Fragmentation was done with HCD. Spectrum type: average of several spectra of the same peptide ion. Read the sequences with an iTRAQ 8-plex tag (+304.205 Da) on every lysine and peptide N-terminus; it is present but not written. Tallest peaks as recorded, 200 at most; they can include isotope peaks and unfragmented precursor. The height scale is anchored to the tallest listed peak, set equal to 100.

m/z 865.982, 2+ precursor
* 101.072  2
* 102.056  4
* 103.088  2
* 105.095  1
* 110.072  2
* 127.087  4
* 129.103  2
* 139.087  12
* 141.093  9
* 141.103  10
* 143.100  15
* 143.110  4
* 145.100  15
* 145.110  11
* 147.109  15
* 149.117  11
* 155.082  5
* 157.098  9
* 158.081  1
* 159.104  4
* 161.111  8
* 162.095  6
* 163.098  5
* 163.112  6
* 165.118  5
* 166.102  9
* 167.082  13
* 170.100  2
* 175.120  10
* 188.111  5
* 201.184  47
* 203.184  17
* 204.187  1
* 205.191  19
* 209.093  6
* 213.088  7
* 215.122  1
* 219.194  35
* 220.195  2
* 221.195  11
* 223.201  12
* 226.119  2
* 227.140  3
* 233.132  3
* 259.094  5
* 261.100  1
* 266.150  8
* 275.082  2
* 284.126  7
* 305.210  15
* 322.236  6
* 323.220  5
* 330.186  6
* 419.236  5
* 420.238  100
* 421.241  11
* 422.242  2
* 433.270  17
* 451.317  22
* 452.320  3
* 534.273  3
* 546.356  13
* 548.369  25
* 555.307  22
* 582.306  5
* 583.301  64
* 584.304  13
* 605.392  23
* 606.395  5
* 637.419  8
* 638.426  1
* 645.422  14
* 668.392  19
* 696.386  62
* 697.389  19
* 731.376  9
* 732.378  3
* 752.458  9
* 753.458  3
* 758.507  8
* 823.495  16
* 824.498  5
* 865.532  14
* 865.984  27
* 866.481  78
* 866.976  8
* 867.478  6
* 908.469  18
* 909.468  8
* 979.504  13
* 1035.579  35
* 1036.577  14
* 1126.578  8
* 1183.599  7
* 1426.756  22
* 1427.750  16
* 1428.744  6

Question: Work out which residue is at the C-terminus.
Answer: Residue: lysine (K).

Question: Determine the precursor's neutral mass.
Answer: 1729.949 Da, which is the difference m/z − 1.00728 multiplied by 2.

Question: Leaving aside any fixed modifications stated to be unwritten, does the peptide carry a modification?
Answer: The answer is no.

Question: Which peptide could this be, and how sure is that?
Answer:
#1 DYLPDAFGPK, probability 99%

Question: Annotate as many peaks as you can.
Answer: int GP-CO at 127.09 | int GP at 155.08 | int PD at 213.09 | int PDA at 284.13 | intact tag at 305.21 | b1 at 420.24 | b1 13C at 421.24 | b1 13C2 at 422.24 | y1 at 451.32 | y1 13C at 452.32 | y2 at 548.37 | a2 at 555.31 | b2 at 583.30 | b2 13C at 584.30 | y3 at 605.39 | y3 13C at 606.40 | a3 at 668.39 | b3 at 696.39 | b3 13C at 697.39 | y4 at 752.46 | y4 13C at 753.46 | y5 at 823.50 | y5 13C at 824.50 | precursor(2+) at 865.98 | b5 at 908.47 | b5 13C at 909.47 | b6 at 979.50 | y7 at 1035.58 | y7 13C at 1036.58 | b7 at 1126.58 | b8 at 1183.60